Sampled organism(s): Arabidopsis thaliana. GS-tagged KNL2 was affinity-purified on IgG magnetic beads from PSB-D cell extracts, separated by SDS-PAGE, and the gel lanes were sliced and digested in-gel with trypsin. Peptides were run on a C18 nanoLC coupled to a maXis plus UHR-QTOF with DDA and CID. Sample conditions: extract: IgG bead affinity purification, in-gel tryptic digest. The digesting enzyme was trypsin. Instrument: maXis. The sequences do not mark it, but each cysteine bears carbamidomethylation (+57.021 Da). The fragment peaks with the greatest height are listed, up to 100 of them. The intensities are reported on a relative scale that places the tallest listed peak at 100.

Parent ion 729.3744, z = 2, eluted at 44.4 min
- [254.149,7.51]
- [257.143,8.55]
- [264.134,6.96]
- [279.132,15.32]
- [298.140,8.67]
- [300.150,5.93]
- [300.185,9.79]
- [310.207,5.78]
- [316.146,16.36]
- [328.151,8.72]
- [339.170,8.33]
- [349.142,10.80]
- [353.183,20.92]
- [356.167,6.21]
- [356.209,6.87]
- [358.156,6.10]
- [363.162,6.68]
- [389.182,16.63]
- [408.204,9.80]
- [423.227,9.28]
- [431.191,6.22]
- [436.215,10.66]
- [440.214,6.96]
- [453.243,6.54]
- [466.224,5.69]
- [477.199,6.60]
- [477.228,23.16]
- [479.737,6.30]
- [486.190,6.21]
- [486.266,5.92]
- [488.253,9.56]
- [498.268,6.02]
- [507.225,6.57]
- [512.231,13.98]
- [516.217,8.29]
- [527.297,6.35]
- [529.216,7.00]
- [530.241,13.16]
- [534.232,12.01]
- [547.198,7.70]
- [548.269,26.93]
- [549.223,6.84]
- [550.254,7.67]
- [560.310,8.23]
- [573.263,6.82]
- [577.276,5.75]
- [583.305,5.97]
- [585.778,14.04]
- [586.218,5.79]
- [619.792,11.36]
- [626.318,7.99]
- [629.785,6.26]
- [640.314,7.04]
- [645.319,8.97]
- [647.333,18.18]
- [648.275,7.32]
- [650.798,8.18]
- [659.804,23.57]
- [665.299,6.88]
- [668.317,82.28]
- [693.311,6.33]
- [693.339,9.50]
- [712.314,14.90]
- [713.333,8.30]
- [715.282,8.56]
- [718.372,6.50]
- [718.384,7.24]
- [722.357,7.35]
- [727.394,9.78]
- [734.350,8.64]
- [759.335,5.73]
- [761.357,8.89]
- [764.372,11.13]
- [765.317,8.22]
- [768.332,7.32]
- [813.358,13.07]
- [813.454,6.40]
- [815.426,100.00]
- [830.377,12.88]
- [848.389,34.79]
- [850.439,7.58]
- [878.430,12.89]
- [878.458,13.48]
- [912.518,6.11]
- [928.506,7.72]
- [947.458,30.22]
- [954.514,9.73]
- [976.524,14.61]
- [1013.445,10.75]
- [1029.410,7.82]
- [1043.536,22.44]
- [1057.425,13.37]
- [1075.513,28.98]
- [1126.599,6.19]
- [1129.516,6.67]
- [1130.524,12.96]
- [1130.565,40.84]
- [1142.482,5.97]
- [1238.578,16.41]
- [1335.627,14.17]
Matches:
1. DVISDLPAVANSEK (confident, 99%)
Mods: none
Elemental formula: C62H104N16O24
Precursor mass error: -4.6 ppm
Explained intensity: 23%
Bonds covered: 8 of 13
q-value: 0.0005
Measured neutral mass: 1456.734 Da
Annotated peaks:
453.243,int. PAVAN
477.228,y4
512.231,b5-H2O
530.241,b5
548.269,y5
647.333,y6
718.372,y7
815.426,y8
928.506,y9
1043.536,y10
1130.565,y11